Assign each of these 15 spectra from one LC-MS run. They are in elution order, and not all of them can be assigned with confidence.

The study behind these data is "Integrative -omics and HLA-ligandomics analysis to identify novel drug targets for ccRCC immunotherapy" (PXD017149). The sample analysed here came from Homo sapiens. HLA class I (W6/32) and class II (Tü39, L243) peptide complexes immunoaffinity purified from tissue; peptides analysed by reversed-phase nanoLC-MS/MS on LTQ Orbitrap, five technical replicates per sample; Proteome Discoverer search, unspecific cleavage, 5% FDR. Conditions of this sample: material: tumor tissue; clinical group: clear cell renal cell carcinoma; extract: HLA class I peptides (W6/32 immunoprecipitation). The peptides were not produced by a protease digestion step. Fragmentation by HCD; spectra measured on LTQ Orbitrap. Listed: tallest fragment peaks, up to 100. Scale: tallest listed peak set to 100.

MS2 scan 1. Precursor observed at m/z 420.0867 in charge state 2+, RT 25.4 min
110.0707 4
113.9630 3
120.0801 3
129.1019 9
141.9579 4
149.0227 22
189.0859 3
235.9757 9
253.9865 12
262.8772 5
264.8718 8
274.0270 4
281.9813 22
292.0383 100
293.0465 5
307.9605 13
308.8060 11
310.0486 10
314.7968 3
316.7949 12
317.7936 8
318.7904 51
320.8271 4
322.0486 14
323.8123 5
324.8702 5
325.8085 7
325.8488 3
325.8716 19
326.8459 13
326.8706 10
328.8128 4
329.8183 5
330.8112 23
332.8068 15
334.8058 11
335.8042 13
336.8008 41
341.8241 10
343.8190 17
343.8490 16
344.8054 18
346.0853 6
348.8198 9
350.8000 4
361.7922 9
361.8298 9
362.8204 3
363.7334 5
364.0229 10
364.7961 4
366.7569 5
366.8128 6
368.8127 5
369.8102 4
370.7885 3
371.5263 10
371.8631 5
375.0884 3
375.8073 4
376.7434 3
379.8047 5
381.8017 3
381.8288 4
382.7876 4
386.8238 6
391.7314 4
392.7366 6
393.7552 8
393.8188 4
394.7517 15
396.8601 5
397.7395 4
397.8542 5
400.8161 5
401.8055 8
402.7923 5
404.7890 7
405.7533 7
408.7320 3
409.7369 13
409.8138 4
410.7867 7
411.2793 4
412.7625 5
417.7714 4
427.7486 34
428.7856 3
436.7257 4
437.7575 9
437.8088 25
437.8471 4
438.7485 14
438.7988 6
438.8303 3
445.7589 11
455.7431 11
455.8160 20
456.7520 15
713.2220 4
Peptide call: no confident match

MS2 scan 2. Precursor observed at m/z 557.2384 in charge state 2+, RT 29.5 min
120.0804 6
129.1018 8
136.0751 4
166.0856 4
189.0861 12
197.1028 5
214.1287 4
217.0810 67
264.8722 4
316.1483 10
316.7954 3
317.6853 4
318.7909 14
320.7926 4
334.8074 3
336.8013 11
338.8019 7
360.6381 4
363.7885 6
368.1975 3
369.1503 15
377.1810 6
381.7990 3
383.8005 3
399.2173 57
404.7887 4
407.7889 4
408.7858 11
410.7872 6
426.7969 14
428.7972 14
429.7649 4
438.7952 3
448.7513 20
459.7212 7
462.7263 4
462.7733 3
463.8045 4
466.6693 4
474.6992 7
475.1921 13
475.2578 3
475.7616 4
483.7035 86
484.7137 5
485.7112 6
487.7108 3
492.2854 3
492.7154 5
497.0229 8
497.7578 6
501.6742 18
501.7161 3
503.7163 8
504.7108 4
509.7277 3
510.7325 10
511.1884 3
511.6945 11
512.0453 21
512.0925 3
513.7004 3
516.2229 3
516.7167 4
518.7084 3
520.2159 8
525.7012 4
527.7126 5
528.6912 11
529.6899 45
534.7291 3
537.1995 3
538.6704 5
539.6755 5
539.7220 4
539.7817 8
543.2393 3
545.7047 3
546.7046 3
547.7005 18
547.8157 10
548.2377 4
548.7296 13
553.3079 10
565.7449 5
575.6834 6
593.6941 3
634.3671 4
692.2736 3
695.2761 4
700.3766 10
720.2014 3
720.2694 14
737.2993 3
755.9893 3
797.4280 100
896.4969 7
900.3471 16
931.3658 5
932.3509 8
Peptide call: none found
Some peaks fit a peptide that may have been co-isolated: SEVPFSKRY, charge 2, m/z 556.79; its peaks: b2+ 217.0810, b3+ 316.1483, y4+ 553.3079, y5+ 700.3766, y6+ 797.4280, y7+ 896.4969

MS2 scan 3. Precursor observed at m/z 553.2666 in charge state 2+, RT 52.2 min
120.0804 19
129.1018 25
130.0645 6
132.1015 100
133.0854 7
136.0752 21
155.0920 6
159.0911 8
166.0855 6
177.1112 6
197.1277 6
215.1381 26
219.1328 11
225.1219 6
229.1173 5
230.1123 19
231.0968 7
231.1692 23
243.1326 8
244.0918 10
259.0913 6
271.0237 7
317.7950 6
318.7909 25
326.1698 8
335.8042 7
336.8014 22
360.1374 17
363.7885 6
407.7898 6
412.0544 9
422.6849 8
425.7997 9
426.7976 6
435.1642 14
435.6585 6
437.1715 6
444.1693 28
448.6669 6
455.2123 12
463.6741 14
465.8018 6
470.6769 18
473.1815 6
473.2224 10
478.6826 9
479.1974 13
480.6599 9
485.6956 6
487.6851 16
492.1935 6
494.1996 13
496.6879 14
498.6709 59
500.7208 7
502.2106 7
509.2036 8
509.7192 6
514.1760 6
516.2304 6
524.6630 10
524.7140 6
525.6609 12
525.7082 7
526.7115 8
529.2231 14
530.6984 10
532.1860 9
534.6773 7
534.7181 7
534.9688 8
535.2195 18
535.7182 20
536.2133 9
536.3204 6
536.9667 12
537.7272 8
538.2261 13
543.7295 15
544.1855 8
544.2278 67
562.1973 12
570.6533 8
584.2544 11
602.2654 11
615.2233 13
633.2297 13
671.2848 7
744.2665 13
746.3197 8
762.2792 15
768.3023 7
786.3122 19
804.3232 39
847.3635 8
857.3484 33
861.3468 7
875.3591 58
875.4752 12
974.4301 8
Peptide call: EITEESDAVL - probable, 95%
Peak annotations:
132.1015	y1+
231.1692	y2+
243.1326	b2+
473.2224	b4+
602.2654	b5+
804.3232	b7+
875.3591	b8+
974.4301	b9+
225.1219	b2-H2O+
326.1698	b3-H2O+
455.2123	b4-H2O+
584.2544	b5-H2O+
671.2848	b6-H2O+
786.3122	b7-H2O+
857.3484	b8-H2O+
215.1381	a2+
847.3635	a8+
360.1374	internal TEE

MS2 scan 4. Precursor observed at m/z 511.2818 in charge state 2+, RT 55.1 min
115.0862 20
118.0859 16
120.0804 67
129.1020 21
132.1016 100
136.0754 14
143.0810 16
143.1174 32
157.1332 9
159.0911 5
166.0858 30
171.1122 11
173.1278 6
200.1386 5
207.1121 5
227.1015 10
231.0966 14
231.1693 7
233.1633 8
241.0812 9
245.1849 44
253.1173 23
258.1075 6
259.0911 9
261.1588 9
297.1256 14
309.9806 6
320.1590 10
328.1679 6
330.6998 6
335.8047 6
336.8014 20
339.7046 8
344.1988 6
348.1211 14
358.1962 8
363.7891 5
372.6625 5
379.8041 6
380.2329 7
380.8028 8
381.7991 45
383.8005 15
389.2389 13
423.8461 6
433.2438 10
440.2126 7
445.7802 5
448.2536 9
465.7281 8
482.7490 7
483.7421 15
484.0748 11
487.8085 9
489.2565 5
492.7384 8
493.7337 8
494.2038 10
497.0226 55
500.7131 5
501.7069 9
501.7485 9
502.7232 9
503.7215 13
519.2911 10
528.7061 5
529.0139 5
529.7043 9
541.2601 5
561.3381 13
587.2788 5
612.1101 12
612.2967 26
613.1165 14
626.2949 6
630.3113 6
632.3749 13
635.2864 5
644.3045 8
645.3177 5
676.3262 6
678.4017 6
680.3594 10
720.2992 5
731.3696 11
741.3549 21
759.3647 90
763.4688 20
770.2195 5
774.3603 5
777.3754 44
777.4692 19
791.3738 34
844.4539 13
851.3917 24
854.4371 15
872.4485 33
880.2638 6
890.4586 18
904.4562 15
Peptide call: EEAKTAFLL - likely, 80%
Peak annotations:
132.1016	y1+
245.1849	y2+
763.4688	y7+
259.0911	b2+
630.3113	b6+
777.3754	b7+
890.4586	b8+
241.0812	b2-H2O+
440.2126	b4-H2O+
541.2601	b5-H2O+
612.2967	b6-H2O+
759.3647	b7-H2O+
872.4485	b8-H2O+
231.0966	a2+
320.1590	internal TAF
433.2438	internal TAFL
448.2536	internal KTAF
120.0804	F immonium

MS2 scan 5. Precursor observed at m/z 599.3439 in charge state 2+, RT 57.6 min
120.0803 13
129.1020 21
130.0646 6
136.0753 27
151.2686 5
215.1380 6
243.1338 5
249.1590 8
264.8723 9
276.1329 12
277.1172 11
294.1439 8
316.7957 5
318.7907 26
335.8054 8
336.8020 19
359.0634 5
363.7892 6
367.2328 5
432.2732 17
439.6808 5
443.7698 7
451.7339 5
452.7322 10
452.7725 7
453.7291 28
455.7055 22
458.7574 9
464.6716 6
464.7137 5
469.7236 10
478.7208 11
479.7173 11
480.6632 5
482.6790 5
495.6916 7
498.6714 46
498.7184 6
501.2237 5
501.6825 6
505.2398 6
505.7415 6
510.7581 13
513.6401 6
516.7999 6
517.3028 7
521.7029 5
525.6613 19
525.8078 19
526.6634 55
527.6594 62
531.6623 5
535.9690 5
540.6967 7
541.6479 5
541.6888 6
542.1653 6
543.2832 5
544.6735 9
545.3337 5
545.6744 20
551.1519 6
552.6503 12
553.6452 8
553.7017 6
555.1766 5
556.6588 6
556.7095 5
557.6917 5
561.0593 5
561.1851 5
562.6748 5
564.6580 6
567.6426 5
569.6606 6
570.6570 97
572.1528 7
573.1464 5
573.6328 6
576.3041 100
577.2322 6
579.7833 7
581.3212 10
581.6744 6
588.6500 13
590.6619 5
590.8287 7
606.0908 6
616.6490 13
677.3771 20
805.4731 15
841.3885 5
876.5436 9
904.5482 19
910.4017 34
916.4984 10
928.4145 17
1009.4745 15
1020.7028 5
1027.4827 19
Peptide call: MRYLLKVQF - possible, 45%
Peak annotations:
294.1439	y2+
677.3771	b5+
805.4731	b6+
904.5482	b7+
452.7725	b7++
516.7999	b8++
276.1329	y2-H2O+
277.1172	y2-NH3+
443.7698	b7-H2O++
876.5436	a7+
590.8287	prec-NH3++
120.0803	F immonium
136.0753	Y immonium
517.3028	b8++ M+1

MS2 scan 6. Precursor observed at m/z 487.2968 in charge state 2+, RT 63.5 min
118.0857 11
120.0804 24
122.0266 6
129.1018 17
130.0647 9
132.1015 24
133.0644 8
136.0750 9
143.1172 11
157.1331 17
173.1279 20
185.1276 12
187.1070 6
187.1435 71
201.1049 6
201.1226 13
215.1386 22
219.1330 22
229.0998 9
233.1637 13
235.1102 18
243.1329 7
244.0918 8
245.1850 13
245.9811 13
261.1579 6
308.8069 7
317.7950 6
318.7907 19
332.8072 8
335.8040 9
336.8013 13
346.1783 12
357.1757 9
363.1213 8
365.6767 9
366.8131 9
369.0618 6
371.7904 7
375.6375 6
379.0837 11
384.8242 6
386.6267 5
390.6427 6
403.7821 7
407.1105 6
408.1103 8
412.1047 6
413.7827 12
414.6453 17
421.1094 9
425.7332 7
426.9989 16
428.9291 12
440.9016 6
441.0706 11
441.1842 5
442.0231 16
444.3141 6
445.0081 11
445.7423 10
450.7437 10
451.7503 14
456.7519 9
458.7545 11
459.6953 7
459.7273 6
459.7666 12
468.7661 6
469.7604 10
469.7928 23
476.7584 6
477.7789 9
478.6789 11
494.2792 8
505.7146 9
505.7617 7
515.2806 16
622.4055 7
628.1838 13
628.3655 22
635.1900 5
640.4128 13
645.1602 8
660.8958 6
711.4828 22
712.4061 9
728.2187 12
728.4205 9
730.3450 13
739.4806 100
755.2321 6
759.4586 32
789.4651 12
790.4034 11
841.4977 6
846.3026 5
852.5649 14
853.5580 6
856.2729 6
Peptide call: ALLRVSVLC - possible, 60%
Peak annotations:
122.0266	y1+
235.1102	y2+
789.4651	y7+
185.1276	b2+
640.4128	b6+
739.4806	b7+
852.5649	b8+
622.4055	b6-H2O+
157.1331	a2+
711.4828	a7+

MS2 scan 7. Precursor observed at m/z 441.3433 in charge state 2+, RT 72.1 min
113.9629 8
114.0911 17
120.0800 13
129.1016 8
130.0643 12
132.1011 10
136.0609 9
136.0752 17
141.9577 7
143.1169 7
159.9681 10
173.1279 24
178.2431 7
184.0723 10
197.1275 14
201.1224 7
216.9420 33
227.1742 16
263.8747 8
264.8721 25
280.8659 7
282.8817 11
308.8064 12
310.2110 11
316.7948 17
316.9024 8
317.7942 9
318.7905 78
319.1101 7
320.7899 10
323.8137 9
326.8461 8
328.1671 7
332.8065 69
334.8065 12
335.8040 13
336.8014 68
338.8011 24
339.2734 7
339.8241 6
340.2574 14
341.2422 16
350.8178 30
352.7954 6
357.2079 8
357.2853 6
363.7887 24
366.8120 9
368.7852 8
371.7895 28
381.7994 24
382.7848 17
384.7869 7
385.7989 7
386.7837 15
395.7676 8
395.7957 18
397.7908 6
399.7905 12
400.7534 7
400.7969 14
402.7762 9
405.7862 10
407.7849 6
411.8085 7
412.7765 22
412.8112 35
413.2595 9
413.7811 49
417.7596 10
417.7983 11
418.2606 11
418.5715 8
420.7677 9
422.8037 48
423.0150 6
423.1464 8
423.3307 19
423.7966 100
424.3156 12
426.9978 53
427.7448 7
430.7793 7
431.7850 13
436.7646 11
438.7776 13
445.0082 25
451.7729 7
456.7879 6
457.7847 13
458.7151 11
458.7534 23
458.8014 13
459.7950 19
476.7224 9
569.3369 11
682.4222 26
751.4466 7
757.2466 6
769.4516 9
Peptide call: none found

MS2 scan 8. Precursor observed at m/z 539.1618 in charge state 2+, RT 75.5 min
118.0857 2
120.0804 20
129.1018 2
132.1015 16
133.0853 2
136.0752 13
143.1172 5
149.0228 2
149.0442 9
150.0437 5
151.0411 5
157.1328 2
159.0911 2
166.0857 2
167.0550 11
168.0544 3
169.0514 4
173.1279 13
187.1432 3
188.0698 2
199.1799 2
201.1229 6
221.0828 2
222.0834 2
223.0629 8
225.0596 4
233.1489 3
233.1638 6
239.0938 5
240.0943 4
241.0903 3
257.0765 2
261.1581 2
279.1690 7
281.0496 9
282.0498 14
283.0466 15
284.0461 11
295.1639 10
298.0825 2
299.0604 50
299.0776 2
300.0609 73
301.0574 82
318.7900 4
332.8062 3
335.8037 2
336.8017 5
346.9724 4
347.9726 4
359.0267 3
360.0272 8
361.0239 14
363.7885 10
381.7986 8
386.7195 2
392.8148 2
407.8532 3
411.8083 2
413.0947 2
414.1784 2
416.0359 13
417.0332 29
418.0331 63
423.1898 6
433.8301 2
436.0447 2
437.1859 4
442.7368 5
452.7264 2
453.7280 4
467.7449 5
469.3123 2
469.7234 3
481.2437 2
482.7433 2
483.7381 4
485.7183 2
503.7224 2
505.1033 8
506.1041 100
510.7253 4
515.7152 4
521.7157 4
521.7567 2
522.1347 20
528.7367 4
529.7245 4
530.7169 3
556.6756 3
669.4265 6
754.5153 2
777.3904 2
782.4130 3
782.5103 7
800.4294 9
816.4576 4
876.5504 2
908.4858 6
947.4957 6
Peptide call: no peptide assigned

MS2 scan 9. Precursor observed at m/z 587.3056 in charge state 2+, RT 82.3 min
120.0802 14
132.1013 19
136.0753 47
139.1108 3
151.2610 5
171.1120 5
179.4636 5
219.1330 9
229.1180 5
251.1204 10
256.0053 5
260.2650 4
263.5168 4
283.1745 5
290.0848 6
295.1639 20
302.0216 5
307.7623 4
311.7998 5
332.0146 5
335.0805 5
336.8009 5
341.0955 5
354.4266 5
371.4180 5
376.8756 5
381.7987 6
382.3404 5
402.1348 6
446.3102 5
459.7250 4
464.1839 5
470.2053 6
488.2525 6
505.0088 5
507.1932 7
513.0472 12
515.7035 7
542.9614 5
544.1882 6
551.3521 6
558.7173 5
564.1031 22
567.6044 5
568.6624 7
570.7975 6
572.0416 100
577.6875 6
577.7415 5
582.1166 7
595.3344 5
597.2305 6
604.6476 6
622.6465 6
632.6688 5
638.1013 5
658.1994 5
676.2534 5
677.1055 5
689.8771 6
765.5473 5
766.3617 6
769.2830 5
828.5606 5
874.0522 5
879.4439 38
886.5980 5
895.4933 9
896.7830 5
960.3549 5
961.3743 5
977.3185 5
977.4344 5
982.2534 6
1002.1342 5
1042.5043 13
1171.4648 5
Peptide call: FMLKDMLYL - likely, 70%
Peak annotations:
132.1013	y1+
295.1639	y2+
895.4933	y7+
766.3617	b6+
879.4439	b7+
1042.5043	b8+
251.1204	a2+
488.2525	internal MLKD
120.0802	F immonium
136.0753	Y immonium

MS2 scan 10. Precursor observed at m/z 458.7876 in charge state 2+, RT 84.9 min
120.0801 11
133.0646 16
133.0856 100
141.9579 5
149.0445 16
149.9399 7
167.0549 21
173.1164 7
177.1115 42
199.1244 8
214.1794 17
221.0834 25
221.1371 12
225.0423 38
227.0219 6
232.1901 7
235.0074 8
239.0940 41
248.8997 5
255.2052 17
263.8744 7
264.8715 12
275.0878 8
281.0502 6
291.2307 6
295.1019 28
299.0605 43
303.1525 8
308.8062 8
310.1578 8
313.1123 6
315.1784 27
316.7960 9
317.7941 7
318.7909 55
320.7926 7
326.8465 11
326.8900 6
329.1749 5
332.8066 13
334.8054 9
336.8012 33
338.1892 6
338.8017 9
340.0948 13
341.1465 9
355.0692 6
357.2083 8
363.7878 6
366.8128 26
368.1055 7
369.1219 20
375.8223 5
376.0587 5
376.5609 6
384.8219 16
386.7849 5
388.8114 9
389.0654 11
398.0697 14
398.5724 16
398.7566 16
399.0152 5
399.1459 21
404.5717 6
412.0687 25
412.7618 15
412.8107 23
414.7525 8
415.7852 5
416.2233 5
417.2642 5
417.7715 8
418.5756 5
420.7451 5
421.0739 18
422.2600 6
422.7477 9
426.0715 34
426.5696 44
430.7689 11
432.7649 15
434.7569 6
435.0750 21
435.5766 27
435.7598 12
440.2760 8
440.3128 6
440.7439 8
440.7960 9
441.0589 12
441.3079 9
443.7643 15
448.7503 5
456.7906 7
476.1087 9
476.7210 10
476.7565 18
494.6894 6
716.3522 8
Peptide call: no confident match

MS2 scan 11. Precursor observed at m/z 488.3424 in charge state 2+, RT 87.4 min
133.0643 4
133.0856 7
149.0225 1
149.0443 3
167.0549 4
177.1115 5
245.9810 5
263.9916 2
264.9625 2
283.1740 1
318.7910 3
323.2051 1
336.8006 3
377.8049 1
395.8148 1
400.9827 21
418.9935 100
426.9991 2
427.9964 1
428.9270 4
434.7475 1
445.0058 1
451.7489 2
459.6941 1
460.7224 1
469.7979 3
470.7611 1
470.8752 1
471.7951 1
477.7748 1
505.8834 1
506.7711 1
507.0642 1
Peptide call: unknown

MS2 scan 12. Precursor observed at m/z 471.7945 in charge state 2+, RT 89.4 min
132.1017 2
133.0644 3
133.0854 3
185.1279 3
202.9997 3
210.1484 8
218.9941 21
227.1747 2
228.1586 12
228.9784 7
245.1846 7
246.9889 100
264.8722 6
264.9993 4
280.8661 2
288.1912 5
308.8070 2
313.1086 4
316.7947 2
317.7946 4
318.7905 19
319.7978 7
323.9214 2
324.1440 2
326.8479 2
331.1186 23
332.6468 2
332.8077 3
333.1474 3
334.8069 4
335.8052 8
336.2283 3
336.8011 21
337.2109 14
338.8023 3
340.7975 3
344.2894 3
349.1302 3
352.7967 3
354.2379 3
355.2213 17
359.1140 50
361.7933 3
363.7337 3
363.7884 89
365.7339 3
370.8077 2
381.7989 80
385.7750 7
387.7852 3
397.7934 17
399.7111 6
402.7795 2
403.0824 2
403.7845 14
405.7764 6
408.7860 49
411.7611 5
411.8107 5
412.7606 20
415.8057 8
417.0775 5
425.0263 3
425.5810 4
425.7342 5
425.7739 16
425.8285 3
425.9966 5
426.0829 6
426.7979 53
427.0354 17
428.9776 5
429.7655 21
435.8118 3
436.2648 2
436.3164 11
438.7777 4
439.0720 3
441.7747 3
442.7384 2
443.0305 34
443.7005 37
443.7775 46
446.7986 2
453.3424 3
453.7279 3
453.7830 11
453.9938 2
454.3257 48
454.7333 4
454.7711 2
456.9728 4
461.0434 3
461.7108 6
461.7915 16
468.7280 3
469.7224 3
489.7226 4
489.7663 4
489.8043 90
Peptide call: none found

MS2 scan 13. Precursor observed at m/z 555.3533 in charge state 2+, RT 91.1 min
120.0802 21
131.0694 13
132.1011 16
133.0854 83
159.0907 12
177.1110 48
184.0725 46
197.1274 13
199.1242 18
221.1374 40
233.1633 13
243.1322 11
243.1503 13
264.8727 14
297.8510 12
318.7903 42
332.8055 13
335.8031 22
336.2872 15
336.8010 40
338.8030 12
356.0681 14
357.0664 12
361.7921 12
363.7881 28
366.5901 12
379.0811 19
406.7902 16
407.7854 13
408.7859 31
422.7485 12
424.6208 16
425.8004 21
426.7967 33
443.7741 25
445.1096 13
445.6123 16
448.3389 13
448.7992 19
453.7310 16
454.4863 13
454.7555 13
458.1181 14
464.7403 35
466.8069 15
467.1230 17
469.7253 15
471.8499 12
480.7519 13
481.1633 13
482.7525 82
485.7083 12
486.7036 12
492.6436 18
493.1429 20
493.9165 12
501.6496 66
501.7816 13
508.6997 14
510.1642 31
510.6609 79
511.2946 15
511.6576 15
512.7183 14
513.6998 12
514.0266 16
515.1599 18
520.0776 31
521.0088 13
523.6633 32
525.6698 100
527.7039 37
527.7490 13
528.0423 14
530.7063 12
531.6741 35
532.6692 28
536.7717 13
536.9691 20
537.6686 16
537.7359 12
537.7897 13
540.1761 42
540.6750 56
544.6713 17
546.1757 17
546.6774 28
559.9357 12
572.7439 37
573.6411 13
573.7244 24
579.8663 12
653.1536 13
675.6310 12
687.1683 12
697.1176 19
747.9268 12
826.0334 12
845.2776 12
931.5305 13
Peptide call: no confident match

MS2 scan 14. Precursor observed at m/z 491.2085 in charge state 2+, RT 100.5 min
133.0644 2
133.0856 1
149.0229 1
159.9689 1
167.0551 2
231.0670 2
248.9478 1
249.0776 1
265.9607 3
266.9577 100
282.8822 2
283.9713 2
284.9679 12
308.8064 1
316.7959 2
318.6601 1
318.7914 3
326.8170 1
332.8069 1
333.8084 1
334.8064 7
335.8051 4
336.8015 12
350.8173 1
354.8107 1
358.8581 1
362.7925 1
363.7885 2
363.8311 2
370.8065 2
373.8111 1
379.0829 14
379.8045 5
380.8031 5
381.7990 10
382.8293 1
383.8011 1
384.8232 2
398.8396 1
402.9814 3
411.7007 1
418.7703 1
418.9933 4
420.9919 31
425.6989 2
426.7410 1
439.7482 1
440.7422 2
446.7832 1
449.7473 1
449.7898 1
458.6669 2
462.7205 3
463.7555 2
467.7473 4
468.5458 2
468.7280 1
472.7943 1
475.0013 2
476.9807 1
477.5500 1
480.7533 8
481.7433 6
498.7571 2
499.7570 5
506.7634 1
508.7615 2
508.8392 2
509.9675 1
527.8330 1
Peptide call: no confident match

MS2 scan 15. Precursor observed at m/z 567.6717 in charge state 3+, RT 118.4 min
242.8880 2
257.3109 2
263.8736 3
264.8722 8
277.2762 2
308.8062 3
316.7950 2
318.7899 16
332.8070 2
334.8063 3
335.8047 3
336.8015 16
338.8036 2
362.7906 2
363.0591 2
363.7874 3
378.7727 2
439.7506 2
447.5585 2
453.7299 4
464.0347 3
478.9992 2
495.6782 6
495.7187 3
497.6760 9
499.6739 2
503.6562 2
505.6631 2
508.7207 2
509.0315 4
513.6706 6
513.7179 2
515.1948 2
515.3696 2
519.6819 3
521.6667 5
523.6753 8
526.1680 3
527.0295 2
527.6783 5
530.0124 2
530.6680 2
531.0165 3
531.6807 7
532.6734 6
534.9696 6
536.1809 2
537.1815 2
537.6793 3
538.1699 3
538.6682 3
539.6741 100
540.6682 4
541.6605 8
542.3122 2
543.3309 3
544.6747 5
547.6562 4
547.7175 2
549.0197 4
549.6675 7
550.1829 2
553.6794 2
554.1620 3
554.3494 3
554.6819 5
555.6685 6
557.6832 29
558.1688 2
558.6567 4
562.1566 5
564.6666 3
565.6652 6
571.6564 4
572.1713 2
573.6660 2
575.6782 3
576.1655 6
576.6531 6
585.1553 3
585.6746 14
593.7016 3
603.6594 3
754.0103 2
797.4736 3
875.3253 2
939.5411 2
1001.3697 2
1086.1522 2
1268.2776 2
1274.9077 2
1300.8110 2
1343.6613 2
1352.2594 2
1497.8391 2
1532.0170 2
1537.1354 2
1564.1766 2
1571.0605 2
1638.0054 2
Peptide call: no peptide assigned